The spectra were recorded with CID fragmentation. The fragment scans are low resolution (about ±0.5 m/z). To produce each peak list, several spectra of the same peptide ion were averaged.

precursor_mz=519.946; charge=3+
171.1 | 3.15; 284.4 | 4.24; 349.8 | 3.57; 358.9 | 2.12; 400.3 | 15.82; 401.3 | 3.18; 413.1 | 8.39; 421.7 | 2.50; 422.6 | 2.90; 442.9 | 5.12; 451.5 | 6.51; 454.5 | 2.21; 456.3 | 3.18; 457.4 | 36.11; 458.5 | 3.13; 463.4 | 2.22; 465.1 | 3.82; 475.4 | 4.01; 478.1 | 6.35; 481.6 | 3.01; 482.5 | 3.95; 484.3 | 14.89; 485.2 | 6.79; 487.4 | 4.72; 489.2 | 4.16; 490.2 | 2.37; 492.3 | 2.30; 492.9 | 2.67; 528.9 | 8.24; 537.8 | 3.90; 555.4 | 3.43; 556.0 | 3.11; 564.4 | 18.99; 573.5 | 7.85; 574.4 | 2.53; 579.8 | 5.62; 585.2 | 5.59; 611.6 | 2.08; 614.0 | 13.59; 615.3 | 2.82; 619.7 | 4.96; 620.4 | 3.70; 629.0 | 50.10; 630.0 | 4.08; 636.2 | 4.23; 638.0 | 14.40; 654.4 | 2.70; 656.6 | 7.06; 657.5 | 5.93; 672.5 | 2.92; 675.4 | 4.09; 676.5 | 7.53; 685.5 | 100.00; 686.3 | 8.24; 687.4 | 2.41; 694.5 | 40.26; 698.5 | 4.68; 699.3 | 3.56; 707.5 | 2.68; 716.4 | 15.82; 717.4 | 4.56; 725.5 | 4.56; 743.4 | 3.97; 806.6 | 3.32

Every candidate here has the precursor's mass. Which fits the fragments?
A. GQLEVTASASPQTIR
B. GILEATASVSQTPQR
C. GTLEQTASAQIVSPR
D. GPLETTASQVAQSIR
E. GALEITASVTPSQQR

B, peptide GILEATASVSQTPQR.

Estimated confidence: very strong
Fragment matches: {"y13-H2O 2+": 685.5, "y13 2+": 694.5, "y11-H2O 2+": 564.4, "y3": 400.3, "y6": 716.4, "b5": 484.3, "y12 2+": 638.0, "b4 or b9-H2O 2+": 413.1, "y10-H2O 2+": 528.9, "b6": 585.2, "y6 13C": 717.4, "b8": 743.4, "y3 13C": 401.3, "b2": 171.1}